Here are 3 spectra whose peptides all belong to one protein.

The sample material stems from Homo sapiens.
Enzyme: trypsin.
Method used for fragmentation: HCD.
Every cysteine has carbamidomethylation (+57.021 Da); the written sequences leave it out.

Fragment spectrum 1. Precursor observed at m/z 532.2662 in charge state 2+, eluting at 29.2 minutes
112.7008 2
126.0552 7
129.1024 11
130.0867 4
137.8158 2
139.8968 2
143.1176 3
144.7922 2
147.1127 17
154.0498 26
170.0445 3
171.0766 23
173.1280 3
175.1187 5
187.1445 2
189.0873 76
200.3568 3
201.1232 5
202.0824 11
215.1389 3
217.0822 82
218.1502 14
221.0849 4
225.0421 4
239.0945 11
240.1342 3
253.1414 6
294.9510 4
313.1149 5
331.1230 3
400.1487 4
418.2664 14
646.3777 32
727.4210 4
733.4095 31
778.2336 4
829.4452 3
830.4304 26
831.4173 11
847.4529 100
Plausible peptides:
1. SENSLN(+0.98)SIAK (99%)
Annotation: 129.10 is y1-18, 130.09 is y1-17, 147.11 is y1, 189.09 is a2, 201.12 is y2-17, 202.08 is internal NS, 217.08 is b2, 218.15 is y2, 313.11 is b3-18, 331.12 is b3, 400.15 is b4-18, 418.27 is y4, 646.38 is y6, 733.41 is y7, 829.45 is y8-18, 830.43 is y8-17, 847.45 is y8

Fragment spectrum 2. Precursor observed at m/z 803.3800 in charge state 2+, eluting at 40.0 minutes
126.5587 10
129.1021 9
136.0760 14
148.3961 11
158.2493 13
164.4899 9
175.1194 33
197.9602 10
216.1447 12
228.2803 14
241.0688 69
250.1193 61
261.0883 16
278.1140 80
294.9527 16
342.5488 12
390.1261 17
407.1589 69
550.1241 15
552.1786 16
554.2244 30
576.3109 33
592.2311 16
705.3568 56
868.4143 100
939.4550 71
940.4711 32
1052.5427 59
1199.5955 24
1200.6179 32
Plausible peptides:
1. NYEFLAYEASKDR (99%)
Annotation: 136.08 is imm(Y), 175.12 is y1, 250.12 is a2, 261.09 is b2-17, 278.11 is b2, 390.13 is b3-17, 407.16 is b3, 554.22 is b4, 576.31 is y5, 705.36 is y6, 868.41 is y7, 939.46 is y8, 1052.54 is y9, 1199.60 is y10

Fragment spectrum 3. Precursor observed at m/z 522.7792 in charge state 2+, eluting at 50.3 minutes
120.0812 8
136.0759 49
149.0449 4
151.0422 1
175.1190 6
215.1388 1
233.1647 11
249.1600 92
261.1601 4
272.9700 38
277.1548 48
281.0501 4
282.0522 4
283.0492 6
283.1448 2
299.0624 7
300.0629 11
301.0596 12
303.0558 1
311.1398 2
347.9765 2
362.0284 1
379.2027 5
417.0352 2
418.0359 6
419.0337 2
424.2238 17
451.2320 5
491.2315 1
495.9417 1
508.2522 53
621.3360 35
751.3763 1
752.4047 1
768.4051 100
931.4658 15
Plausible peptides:
1. IYFIGFQ(+0.98)R (99%)
Annotation: 120.08 is imm(F), 136.08 is imm(Y), 175.12 is y1, 233.16 is internal FI-28, 249.16 is a2, 261.16 is internal FI, 277.15 is b2, 283.14 is internal YF-28, 311.14 is internal YF, 424.22 is b3, 451.23 is y3, 508.25 is y4, 621.34 is y5, 751.38 is y6-17, 768.41 is y6, 931.47 is y7

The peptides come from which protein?
D-amino acid oxidase regulator (DAOA, P59103).

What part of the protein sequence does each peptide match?
IYFIGFQR (23-30), SENSLNSIAK (37-46), NYEFLAYEASKDR (110-122).

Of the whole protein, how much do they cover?
Sequence coverage: 31/153 residues, 20%.